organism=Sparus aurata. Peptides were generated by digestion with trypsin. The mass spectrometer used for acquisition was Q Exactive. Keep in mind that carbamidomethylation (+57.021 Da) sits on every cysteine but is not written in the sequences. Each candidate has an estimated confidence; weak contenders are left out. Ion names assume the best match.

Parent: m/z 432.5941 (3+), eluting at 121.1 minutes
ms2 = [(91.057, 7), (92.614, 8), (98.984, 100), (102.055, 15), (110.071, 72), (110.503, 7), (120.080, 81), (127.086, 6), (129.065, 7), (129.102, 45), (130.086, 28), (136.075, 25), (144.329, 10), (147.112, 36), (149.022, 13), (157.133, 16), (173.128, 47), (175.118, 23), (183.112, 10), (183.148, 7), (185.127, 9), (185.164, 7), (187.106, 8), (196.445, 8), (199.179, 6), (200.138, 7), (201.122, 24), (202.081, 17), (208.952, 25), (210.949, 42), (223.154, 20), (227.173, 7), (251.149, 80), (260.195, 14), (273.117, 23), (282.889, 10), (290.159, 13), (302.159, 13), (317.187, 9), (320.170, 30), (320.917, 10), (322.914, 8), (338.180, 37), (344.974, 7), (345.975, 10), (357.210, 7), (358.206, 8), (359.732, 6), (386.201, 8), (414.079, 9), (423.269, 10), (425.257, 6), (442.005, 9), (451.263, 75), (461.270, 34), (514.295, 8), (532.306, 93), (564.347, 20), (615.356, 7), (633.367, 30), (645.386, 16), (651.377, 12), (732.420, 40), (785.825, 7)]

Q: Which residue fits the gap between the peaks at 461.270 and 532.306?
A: A residue mass of 71.037, that of alanine (A), matches the observed gap of 71.036.

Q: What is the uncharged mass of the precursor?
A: Using (m/z − 1.00728) × 3, the mass is 1294.760 Da.

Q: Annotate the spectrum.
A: 532.306 = y5, 251.149 = b2, 451.263 = b4, 110.071 = imm. H, 173.128 = internal-LS-CO, 129.102 = y1-H2O, 732.420 = y7, 338.180 = b3, 147.112 = y1, 461.270 = y4, 320.170 = b3-H2O, 633.367 = b6-H2O, 130.086 = y1-NH3, 201.122 = internal-LS, 273.117 = internal-ASN, 223.154 = a2, 564.347 = b5, 202.081 = internal-SN, 645.386 = y6, 157.133 = internal-LA-CO, 260.195 = y2, 651.377 = b6, 423.269 = a4, 183.112 = internal-LS-H2O, 185.127 = internal-LA, 317.187 = b6-H2O^2, 386.201 = internal-LASN, 514.295 = y5-H2O, 357.210 = y3-NH3, 227.173 = internal-II, 199.179 = internal-II-CO

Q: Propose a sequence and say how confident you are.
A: HLSIISLASNLK
Probability correct: 99%
Other contenders: nothing close

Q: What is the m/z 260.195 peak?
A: At m/z 260.195: y2, corresponding to the last 2 residues (LK), charge 1+.

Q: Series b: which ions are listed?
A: b2, b3, b4, b5 and b6.